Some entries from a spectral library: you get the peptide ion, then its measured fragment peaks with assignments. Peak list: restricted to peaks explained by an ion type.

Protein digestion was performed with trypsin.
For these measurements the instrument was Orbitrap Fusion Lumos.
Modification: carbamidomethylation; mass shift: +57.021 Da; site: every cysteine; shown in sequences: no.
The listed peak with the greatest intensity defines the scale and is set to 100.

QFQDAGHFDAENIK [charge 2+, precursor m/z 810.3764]
'101.071': 43.5 a1
'110.071': 38.1 imm(H)
'120.081': 30.5 imm(F)
'129.102': 45.8 y1-H2O
'130.086': 51.1 y1-NH3
'147.113': 90.0 y1
'195.087': 14.1 int. GH
'244.092': 35.1 int. QD
'248.139': 99.1 a2
'258.123': 48.5 b2-H2O
'259.107': 42.5 b2-NH3
'260.197': 49.5 y2
'266.124': 12.9 int. AGH
'276.134': 53.5 b2
'285.135': 10.1 int. HF
'315.130': 29.5 int. QDA
'357.214': 17.9 y3-NH3
'374.239': 48.0 y3
'381.150': 16.2 int. DAGH
'386.182': 23.8 b3-H2O
'387.166': 61.0 b3-NH3
'391.162': 10.6 int. FQD
'400.160': 13.0 int. HFD
'404.192': 19.9 b3
'430.158': 12.0 int. DAEN
'457.185': 21.8 int. GHFD
'501.209': 47.4 b4-H2O
'502.194': 63.7 b4-NH3
'503.283': 21.6 y4
'572.245': 15.5 b5-H2O
'573.232': 15.0 b5-NH3
'574.319': 67.0 y5
'629.262': 28.7 b6-H2O
'663.808': 11.3 y12-H2O^2+
'689.344': 62.2 y6
'766.326': 27.0 b7-H2O
'767.312': 49.3 b7-NH3
'784.336': 16.2 b7
'801.372': 44.9 parent-H2O^2+
'801.867': 88.7 parent-NH3^2+
'836.414': 88.1 y7
'914.380': 25.5 b8-NH3
'973.473': 74.7 y8
'1028.421': 65.0 b9-H2O
'1029.409': 44.8 b9-NH3
'1030.497': 100.0 y9
'1099.456': 28.2 b10-H2O
'1100.443': 27.9 b10-NH3
'1101.531': 82.5 y10
'1117.468': 9.8 b10
'1216.557': 61.1 y11
'1228.500': 55.0 b11-H2O
'1229.487': 56.4 b11-NH3
'1327.592': 75.5 y12-NH3
'1342.542': 88.2 b12-H2O
'1344.608': 15.6 y12
'1491.685': 23.2 y13
P(correct): 0.99

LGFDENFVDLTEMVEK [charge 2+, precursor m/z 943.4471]
'102.055': 2.9 imm(E)
'120.081': 100.0 imm(F)
'129.102': 10.6 y1-H2O
'130.086': 5.4 y1-NH3
'147.113': 13.3 y1
'171.112': 11.8 b2
'177.102': 15.7 int. GF-CO
'201.123': 7.1 int. DL-CO
'205.097': 8.7 int. GF
'226.082': 4.3 int. EN-H2O
'229.116': 4.2 int. DL
'231.096': 7.0 int. TE
'244.092': 6.3 int. EN
'245.076': 26.9 int. DE
'258.145': 24.3 y2-H2O
'263.102': 19.0 int. FD
'276.155': 29.1 y2
'312.156': 6.5 int. DLT-H2O
'320.123': 22.4 int. GFD
'330.165': 9.3 int. DLT
'359.119': 14.3 int. DEN
'375.222': 24.0 y3
'392.147': 5.9 int. FDE
'415.194': 4.5 b4-H2O
'433.205': 18.1 b4
'449.169': 8.4 int. GFDE
'459.208': 12.3 int. DLTE
'506.187': 12.3 int. FDEN
'506.266': 33.4 y4
'562.254': 7.7 b5
'617.296': 7.2 y5-H2O
'635.310': 14.6 y5
'659.273': 13.5 b6-NH3
'676.284': 7.4 b6
'736.352': 33.9 y6
'806.333': 6.7 b7-NH3
'849.435': 28.6 y7
'964.461': 71.2 y8
'1063.539': 35.9 y9
'1210.607': 19.7 y10
'1324.647': 15.4 y11
P(correct): 0.99

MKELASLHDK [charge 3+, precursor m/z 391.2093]
'102.055': 3.2 imm(E)
'104.053': 32.4 imm(M)
'110.071': 41.4 imm(H)
'129.102': 100.0 y1-H2O
'130.086': 9.8 y1-NH3
'147.112': 16.2 y1
'159.077': 3.9 int. AS
'185.128': 4.1 int. LA
'215.139': 27.0 int. EL-CO
'243.134': 5.4 int. EL
'251.152': 7.3 int. LH
'253.093': 38.7 int. HD
'262.138': 22.1 y2
'300.160': 7.0 y5^2+
'335.681': 4.9 y6^2+
'338.181': 8.2 int. SLH
'366.177': 5.6 int. LHD
'389.184': 9.3 b3
'399.198': 47.4 y3
'409.219': 6.0 int. ASLH
'453.211': 8.6 int. SLHD
'512.284': 11.1 y4
'599.311': 31.1 y5
'670.350': 38.6 y6
'783.435': 8.3 y7
P(correct): 0.99